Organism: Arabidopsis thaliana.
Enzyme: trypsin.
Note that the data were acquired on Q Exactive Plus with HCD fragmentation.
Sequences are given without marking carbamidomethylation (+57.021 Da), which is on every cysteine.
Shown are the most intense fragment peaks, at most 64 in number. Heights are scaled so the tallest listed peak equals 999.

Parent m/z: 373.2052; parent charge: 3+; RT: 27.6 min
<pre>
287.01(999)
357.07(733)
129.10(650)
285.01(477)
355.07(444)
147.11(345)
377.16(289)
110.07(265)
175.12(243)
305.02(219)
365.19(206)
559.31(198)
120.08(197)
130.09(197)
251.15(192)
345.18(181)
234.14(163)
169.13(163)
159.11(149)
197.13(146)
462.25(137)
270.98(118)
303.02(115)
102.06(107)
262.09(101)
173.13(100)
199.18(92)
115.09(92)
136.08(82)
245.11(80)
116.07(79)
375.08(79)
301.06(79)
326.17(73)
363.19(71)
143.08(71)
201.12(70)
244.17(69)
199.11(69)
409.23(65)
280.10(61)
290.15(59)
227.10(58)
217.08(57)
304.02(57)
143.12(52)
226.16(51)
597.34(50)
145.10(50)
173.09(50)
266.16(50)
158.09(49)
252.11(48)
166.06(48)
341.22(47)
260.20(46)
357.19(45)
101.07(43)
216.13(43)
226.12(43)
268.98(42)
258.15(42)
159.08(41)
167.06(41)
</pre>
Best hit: IHNPPPVESK (near certain, 99%)
Taxon: Arabidopsis thaliana; Precursor neutral mass: 1116.594 Da
Peak annotations:
* 147.11 = y1
* 234.14 = y2
* 363.19 = y3
* 251.15 = b2
* 365.19 = b3
* 462.25 = b4
* 129.10 = y1-H2O
* 130.09 = y1-NH3
* 216.13 = y2-H2O
* 345.18 = y3-H2O
* 173.09 = y3-H2O^2+
* 559.31 = precursor^2+
* 326.17 = PVE internal
* 102.06 = imm(E)
* 110.07 = imm(H)